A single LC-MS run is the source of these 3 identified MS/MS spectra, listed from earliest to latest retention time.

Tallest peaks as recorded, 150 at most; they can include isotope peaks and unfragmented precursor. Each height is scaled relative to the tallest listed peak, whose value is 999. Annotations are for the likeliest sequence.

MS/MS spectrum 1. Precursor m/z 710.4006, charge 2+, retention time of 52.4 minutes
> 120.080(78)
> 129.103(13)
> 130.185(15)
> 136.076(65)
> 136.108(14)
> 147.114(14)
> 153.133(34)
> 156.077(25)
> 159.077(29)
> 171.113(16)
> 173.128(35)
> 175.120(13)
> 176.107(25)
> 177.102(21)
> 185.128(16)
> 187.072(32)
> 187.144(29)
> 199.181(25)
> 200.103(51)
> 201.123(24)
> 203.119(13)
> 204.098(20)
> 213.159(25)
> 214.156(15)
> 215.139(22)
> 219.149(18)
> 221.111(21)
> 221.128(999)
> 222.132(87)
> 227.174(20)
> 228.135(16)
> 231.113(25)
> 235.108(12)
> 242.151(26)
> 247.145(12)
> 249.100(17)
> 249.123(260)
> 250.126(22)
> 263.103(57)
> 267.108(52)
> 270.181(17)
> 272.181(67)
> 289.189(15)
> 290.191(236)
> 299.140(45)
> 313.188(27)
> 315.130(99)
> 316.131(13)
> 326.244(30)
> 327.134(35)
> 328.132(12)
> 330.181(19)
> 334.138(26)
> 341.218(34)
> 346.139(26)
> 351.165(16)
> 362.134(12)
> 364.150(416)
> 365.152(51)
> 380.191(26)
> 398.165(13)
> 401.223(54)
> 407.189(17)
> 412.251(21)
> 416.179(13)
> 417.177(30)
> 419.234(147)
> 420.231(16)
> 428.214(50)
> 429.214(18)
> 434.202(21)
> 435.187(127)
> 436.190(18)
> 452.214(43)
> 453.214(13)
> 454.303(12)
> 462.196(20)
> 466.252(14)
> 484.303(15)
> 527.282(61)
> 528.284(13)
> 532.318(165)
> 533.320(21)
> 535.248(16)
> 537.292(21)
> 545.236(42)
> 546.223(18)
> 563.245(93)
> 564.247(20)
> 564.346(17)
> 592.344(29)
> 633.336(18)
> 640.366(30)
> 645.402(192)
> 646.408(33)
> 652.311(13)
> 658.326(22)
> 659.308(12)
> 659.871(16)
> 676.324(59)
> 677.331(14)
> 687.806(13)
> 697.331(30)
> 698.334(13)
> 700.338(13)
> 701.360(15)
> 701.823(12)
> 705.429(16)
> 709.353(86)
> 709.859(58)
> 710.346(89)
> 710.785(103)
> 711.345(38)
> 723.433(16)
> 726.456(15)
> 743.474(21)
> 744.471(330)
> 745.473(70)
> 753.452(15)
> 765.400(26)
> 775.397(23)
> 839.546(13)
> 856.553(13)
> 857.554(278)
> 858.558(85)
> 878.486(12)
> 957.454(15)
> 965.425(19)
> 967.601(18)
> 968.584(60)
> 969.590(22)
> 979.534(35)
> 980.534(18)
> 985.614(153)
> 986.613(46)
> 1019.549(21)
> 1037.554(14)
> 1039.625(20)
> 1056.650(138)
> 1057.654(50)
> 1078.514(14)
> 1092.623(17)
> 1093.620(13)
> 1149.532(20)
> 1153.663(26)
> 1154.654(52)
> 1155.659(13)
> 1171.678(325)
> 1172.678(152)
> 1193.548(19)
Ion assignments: 153.133 -> y1, 290.191 -> y2, 419.234 -> y3, 532.318 -> y4, 645.402 -> y5, 744.471 -> y6, 857.554 -> y7, 985.614 -> y8, 1056.650 -> y9, 1171.678 -> y10, 659.871 -> y11++, 249.123 -> b2, 364.150 -> b3, 435.187 -> b4, 563.245 -> b5, 676.324 -> b6, 775.397 -> b7, 136.108 -> y1-NH3, 272.181 -> y2-H2O, 401.223 -> y3-H2O, 726.456 -> y6-H2O, 839.546 -> y7-H2O, 967.601 -> y8-H2O, 968.584 -> y8-NH3, 484.303 -> y8-H2O++, 1039.625 -> y9-NH3, 1153.663 -> y10-H2O, 1154.654 -> y10-NH3, 231.113 -> b2-H2O, 346.139 -> b3-H2O, 417.177 -> b4-H2O, 545.236 -> b5-H2O, 546.223 -> b5-NH3, 659.308 -> b6-NH3, 221.128 -> a2, 407.189 -> a4, 535.248 -> a5, 159.077 -> int DA-CO, 187.072 -> int DA, 199.181 -> int II-CO, 200.103 -> int AQ, 213.159 -> int IV, 214.156 -> int QI-CO, 227.174 -> int II, 235.108 -> int FD-CO, 242.151 -> int QI, 249.100 -> int EH-H2O, 263.103 -> int FD, 267.108 -> int EH, 313.188 -> int AQI, 315.130 -> int DAQ, 326.244 -> int IVI, 334.138 -> int FDA, 341.218 -> int QIV, 380.191 -> int IEH, 412.251 -> int AQIV, 428.214 -> int DAQI, 454.303 -> int QIVI, 462.196 -> int FDAQ, 120.080 -> F immonium, 222.132 -> a2 iso1, 250.126 -> b2 iso1, 316.131 -> int DAQ iso1, 365.152 -> b3 iso1, 420.231 -> y3 iso1, 429.214 -> int DAQI iso1, 436.190 -> b4 iso1, 533.320 -> y4 iso1, 564.247 -> b5 iso1, 646.408 -> y5 iso1, 677.331 -> b6 iso1, 745.473 -> y6 iso1, 858.558 -> y7 iso1, 969.590 -> y8-NH3 iso1, 986.613 -> y8 iso1, 1057.654 -> y9 iso1, 1155.659 -> y10-NH3 iso1, 1172.678 -> y10 iso1
Ranked matches:
#1 TFDAQIVIIEHK[+6.0201]: confident, 99%
Theoretical neutral mass: 1418.7865 Da
Backbone bonds with an ion: 11 of 11
Residues the ladder does not order: none

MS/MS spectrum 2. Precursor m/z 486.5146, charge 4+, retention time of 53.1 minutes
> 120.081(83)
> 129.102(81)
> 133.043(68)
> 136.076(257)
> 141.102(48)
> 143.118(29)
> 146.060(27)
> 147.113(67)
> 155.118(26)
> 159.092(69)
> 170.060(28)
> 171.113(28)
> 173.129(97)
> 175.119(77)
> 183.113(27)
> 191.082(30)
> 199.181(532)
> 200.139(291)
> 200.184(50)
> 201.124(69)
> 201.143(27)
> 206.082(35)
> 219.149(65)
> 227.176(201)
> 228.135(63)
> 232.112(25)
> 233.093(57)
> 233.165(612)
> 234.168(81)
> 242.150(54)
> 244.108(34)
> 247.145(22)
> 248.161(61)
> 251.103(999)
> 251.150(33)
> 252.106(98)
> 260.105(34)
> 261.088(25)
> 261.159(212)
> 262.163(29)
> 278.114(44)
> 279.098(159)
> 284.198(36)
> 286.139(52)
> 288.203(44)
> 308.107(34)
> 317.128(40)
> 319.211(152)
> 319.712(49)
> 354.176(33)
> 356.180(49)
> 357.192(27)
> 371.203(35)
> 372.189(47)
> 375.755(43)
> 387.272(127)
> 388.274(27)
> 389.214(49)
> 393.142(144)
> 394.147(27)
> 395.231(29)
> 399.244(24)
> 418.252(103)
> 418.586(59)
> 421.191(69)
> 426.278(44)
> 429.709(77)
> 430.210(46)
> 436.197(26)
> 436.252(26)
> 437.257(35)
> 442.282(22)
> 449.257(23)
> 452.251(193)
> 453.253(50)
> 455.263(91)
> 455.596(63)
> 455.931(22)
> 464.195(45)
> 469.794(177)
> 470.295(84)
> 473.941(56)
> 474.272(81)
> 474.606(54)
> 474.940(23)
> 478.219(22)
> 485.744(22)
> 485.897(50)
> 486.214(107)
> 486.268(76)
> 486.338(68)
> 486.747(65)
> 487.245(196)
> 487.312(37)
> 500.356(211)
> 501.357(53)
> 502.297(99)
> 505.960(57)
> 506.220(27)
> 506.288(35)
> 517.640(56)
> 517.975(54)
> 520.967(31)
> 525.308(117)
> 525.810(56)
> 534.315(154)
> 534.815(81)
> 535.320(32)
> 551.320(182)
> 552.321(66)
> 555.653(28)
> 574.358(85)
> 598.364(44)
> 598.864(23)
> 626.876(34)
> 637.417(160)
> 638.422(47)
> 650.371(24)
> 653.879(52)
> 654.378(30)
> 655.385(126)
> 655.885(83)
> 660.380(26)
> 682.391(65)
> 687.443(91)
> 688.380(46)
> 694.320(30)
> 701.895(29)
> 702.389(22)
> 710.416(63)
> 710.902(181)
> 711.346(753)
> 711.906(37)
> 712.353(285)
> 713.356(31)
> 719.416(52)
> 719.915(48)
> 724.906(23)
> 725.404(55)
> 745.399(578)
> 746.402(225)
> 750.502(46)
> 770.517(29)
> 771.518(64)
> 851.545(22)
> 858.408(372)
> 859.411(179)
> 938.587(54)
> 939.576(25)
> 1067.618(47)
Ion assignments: 175.119 -> y1, 288.203 -> y2, 387.272 -> y3, 500.356 -> y4, 637.417 -> y5, 319.211 -> y5++, 750.502 -> y6, 375.755 -> y6++, 851.545 -> y7, 426.278 -> y7++, 938.587 -> y8, 469.794 -> y8++, 1067.618 -> y9, 534.315 -> y9++, 655.385 -> y10++, 437.257 -> y10+++, 719.416 -> y11++, 517.640 -> y12+++, 555.653 -> y13+++, 279.098 -> b2, 393.142 -> b3, 506.220 -> b4, 525.308 -> y9-H2O++, 710.902 -> y11-NH3++, 261.088 -> b2-H2O, 858.408 -> b6-H2O, 429.709 -> b6-H2O++, 251.103 -> a2, 136.076 -> Y immonium, 252.106 -> a2 iso1, 319.712 -> y5++ iso1, 388.274 -> y3 iso1, 394.147 -> b3 iso1, 430.210 -> b6-H2O++ iso1, 470.295 -> y8++ iso1, 501.357 -> y4 iso1, 517.975 -> y12+++ iso1, 525.810 -> y9-H2O++ iso1, 534.815 -> y9++ iso1, 535.320 -> y9++ iso2, 638.422 -> y5 iso1, 655.885 -> y10++ iso1, 719.915 -> y11++ iso1, 859.411 -> b6-H2O iso1, 939.576 -> y8 iso1
Ranked matches:
#1 DYNIQK[+114.0429]ESTLHLVLR: confident, 99%
Theoretical neutral mass: 1942.0272 Da
Backbone bonds with an ion: 13 of 14
Peptide ends: one end was not made by the enzyme
Residues the ladder does not order: D1-Y2

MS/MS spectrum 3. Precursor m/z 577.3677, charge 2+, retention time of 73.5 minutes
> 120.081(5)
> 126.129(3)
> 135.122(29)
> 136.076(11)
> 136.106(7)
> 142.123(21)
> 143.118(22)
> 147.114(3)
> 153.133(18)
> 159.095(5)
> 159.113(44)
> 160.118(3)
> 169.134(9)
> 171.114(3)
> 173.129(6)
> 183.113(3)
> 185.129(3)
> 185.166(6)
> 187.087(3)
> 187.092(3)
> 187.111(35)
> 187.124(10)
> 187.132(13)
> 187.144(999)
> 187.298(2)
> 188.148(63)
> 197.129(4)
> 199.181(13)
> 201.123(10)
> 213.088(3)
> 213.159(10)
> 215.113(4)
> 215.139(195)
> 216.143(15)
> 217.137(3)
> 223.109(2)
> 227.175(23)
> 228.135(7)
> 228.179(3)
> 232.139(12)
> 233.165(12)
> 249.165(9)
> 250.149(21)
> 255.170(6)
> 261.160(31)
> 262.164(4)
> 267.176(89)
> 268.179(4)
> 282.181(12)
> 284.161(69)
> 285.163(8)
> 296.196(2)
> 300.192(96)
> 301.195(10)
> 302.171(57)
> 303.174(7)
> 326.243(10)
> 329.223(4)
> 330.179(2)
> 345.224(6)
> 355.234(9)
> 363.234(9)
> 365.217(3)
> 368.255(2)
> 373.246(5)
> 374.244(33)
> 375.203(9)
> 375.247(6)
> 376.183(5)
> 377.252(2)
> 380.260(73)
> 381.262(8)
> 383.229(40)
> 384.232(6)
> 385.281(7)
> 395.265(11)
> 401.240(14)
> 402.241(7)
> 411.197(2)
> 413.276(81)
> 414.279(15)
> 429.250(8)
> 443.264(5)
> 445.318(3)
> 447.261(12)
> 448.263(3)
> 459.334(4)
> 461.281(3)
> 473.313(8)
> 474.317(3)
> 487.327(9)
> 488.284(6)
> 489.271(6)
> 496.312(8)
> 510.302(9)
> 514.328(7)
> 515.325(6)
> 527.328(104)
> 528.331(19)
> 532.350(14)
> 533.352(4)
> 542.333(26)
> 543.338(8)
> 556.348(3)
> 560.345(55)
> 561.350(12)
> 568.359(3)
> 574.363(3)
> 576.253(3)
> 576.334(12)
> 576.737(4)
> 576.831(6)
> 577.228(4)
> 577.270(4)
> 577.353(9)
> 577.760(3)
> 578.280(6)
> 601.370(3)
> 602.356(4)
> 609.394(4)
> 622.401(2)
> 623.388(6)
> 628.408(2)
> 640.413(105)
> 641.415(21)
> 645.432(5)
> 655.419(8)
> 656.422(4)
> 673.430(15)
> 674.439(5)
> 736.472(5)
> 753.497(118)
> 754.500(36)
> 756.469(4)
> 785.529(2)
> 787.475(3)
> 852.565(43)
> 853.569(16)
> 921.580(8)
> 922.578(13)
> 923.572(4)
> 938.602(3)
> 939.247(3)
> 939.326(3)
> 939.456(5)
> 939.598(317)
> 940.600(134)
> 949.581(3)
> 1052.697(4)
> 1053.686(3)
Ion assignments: 153.133 -> y1, 267.176 -> y2, 380.260 -> y3, 527.328 -> y4, 640.413 -> y5, 753.497 -> y6, 377.252 -> y6++, 852.565 -> y7, 939.598 -> y8, 215.139 -> b2, 302.171 -> b3, 401.240 -> b4, 514.328 -> b5, 135.122 -> y1-H2O, 136.106 -> y1-NH3, 249.165 -> y2-H2O, 250.149 -> y2-NH3, 363.234 -> y3-NH3, 510.302 -> y4-NH3, 623.388 -> y5-NH3, 736.472 -> y6-NH3, 921.580 -> y8-H2O, 922.578 -> y8-NH3, 197.129 -> b2-H2O, 284.161 -> b3-H2O, 383.229 -> b4-H2O, 496.312 -> b5-H2O, 609.394 -> b6-H2O, 756.469 -> b7-H2O, 187.144 -> a2, 373.246 -> a4, 568.359 -> prec-H2O++, 159.113 -> int SV-CO, 173.129 -> int IS-CO, 183.113 -> int IS-H2O, 185.166 -> int VI-CO, 187.111 -> int SV, 199.181 -> int IL-CO, 201.123 -> int IS, 213.159 -> int VI, 227.175 -> int IL, 228.135 -> int LN, 233.165 -> int LF-CO, 261.160 -> int LF, 282.181 -> int ISV-H2O, 300.192 -> int ISV, 326.243 -> int VIL, 374.244 -> int ILF, 375.203 -> int FLN, 413.276 -> int ISVI, 473.313 -> int VILF, 487.327 -> int ILFL, 488.284 -> int LFLN, 120.081 -> F immonium, 160.118 -> int SV-CO iso1, 188.148 -> a2 iso1, 216.143 -> b2 iso1, 228.179 -> int IL iso1, 262.164 -> int LF iso1, 268.179 -> y2 iso1, 285.163 -> b3-H2O iso1, 301.195 -> int ISV iso1, 303.174 -> b3 iso1, 375.247 -> int ILF iso1, 381.262 -> y3 iso1, 384.232 -> b4-H2O iso1, 402.241 -> b4 iso1, 414.279 -> int ISVI iso1, 474.317 -> int VILF iso1, 528.331 -> y4 iso1, 641.415 -> y5 iso1, 754.500 -> y6 iso1, 853.569 -> y7 iso1, 923.572 -> y8-NH3 iso1, 940.600 -> y8 iso1
Ranked matches:
#1 TISVILFLNK[+6.0201]: confident, 99%
Theoretical neutral mass: 1152.7214 Da
Backbone bonds with an ion: 8 of 9
Residues the ladder does not order: T1-I2

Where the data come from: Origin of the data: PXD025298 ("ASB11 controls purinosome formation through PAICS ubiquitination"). Taxon: Homo sapiens. SILAC-labelled (Arg10/Lys6 vs light) human kidney cells treated with 1 mM MG132 for 16 h; urea lysis, Lys-C/trypsin digestion, anti-K-ε-GG ubiquitin remnant enrichment, nanoLC-MS/MS on Orbitrap Elite. Sample details: material: kidney cells; treatment: proteasome inhibitor MG132; dose: 1 mM; time: 16 hours; medium: SILAC DMEM with 10% dialyzed fetal bovine serum; extract: K-ε-GG ubiquitin remnant peptide enrichment; method: SILAC (heavy Arg10/Lys6 vs light), Orbitrap Elite; silac mix: ASB11 overexpression (heavy) vs empty vector (light). The protease used was trypsin. The method of fragmentation was HCD.